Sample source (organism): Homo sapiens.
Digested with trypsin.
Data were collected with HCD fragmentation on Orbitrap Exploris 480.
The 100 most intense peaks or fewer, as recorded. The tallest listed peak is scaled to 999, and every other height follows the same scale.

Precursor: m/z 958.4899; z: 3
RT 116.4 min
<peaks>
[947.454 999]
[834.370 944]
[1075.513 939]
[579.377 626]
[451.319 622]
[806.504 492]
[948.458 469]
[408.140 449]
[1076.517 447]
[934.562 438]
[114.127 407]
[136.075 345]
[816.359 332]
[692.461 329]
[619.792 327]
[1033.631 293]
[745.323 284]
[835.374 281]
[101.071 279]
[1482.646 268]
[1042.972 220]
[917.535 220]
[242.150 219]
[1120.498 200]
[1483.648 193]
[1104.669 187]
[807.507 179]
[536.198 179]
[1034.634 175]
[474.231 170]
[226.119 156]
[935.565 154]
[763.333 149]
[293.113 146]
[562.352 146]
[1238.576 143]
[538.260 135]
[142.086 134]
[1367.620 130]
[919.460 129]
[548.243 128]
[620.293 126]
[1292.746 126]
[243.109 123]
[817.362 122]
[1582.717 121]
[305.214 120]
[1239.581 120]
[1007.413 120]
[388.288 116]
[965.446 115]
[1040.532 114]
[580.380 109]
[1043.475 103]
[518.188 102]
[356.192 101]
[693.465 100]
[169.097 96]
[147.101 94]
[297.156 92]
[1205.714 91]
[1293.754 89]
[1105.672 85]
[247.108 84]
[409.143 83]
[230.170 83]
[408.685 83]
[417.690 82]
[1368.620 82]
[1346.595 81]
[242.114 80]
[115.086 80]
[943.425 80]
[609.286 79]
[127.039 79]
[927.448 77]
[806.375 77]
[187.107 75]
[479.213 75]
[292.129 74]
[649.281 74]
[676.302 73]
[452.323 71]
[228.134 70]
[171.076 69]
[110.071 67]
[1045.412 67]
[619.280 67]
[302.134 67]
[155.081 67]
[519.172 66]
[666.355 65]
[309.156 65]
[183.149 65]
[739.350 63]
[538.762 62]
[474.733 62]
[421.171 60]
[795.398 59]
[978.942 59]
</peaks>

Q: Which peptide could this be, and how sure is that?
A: [+304.2071]-Y[+79.9663]AGSALQYEDVSTAVQNLQK[+304.2071] - high, 99%

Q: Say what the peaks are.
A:
mz,ion
451.319,y1+ +K[+304.2071]
579.377,y2+ +Q
692.461,y3+ +L
806.504,y4+ +N
934.562,y5+ +Q
1033.631,y6+ +V
1104.669,y7+ +A
1205.714,y8+ +T
1292.746,y9+ +S
548.243,b1+ +[+304.2071]-Y[+79.9663]
619.280,b2+ +A
676.302,b3+ +G
763.333,b4+ +S
834.370,b5+ +A
947.454,b6+ +L
1075.513,b7+ +Q
1238.576,b8+ +Y
1367.620,b9+ +E
1482.646,b10+ +D
562.352,y2-NH3+
917.535,y5-NH3+
745.323,b4-H2O+
816.359,b5-H2O+
806.375,a5+
919.460,a6+
169.097,internal VS-H2O
187.107,internal VS
228.134,internal VQ
242.150,internal LQ
243.109,internal QN
292.129,internal QY
293.113,internal YE
302.134,internal DVS
356.192,internal QNL
408.140,internal YED
421.171,internal QYE
536.198,internal QYED
101.071,immonium Q
136.075,immonium Y
305.214,intact tag
409.143,internal YED isotope
452.323,y1+ isotope
580.380,y2+ isotope
693.465,y3+ isotope
807.507,y4+ isotope
817.362,b5-H2O+ isotope
835.374,b5+ isotope
935.565,y5+ isotope
948.458,b6+ isotope
1034.634,y6+ isotope
1076.517,b7+ isotope
1105.672,y7+ isotope
1239.581,b8+ isotope
1293.754,y9+ isotope
1368.620,b9+ isotope
1483.648,b10+ isotope

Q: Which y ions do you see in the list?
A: y1, y2, y3, y4, y5, y6, y7, y8 and y9.